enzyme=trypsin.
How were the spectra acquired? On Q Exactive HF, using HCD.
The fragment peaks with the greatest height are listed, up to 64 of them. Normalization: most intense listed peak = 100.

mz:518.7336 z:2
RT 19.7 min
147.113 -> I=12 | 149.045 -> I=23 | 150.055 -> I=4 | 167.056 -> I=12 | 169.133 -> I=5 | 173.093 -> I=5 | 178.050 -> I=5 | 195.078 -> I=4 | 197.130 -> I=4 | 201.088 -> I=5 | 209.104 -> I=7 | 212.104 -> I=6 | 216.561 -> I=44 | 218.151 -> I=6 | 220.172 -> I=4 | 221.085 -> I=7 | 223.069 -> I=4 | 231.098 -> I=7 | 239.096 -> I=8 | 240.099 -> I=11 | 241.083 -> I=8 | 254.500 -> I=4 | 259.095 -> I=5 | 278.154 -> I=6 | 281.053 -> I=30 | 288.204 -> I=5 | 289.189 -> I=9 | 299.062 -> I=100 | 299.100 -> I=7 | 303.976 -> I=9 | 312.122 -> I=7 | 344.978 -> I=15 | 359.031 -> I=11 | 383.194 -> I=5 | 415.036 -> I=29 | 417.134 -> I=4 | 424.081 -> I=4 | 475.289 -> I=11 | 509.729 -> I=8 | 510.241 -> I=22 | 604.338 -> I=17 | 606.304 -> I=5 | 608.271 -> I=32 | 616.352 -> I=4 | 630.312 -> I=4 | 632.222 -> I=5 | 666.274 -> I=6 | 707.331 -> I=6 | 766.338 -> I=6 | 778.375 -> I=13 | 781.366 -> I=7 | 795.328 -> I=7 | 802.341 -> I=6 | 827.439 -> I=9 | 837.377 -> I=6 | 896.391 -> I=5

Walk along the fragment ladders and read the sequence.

Precursor at m/z 518.7336 and 2+, hence neutral mass 1035.453 Da.

Start at 19.018 (water plus a proton) and follow the y series from the C-terminus:
y1 147.113: +128.095 = K
y2 278.154: +131.041 = M
y(n) 608.271: +330.117 = a gap, left open
y(n) 707.331: +99.060 = V
y(n) 778.375: +71.044 = A
Last y ion to MH+: 258.08 = a gap consistent with E + E

That gives (258.08 Da)AV(330.117 Da)MK; these steps do not settle the rest.

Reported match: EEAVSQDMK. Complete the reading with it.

EE accounts for the 258.08 gap (calc. 258.085).
SQD accounts for the 330.117 gap (calc. 330.118).
The whole peptide comes to 1035.454 Da, against 1035.453 measured.

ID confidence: 0.99
Fragment annotation: 608.271 = y5, 778.375 = y7, 147.113 = y1, 241.083 = b2-18, 509.729 = parent-18(2+), 231.098 = a2, 312.122 = b3-18, 278.154 = y2, 707.331 = y6, 259.095 = b2